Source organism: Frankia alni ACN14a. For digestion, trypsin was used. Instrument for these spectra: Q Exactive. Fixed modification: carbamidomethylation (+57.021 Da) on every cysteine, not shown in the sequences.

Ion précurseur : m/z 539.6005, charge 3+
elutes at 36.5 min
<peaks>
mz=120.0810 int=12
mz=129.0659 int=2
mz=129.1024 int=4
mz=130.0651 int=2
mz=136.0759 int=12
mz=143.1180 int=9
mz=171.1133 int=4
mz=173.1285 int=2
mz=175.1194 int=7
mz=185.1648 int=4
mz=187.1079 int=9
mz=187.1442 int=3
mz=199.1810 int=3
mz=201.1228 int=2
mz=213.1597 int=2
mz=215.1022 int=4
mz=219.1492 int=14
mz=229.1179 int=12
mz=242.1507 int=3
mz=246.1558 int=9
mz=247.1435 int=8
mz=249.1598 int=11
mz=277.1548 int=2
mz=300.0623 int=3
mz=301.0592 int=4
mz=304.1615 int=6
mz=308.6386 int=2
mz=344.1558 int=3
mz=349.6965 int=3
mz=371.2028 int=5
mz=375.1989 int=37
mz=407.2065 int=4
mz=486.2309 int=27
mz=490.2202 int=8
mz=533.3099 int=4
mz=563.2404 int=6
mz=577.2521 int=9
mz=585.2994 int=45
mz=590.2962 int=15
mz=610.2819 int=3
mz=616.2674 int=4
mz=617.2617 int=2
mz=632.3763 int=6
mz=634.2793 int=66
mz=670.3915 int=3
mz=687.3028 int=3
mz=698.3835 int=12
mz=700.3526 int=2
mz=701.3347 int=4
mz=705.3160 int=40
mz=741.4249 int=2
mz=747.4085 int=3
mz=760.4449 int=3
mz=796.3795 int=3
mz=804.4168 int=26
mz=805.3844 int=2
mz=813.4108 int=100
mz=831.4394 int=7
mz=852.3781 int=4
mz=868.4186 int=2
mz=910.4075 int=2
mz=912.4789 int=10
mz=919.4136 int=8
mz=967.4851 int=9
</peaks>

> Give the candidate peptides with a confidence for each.
1) RVDDVLDVAGSDERA (0.99)

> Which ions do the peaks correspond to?
y2 = 246.1558, y3 = 375.1989, y5 = 577.2521, y6 = 634.2793, y7 = 705.3160, y9 = 919.4136, b3 = 371.2028, b4 = 486.2309, b5 = 585.2994, b6 = 698.3835, b6(2+) = 349.6965, b7 = 813.4108, b7(2+) = 407.2065, b8 = 912.4789, y6-H2O = 616.2674, y6-H2O(2+) = 308.6386, y7-H2O = 687.3028, y7-H2O(2+) = 344.1558, b2-NH3(2+) = 120.0810, b7-NH3 = 796.3795, a6 = 670.3915, int(AG) = 129.0659, int(VA-CO) = 143.1180, int(VA) = 171.1133, int(VL-CO) = 185.1648, int(VD-CO) = 187.1079, int(LD-CO) = 201.1228, int(VL) = 213.1597, int(VD) = 215.1022, int(LD) = 229.1179

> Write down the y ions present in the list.
y2, y3, y5, y6, y7 and y9.

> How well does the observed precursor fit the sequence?
Theoretical m/z = 539.6007, thus error = -0.3 ppm.

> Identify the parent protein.
Nitroreductase domain-containing protein (FRAAL1586, Q0RQD4), residues 310 to 324.

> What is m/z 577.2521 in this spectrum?
The annotation at m/z 577.2521 is y5, which stands for the last 5 residues (SDERA), charge 1+.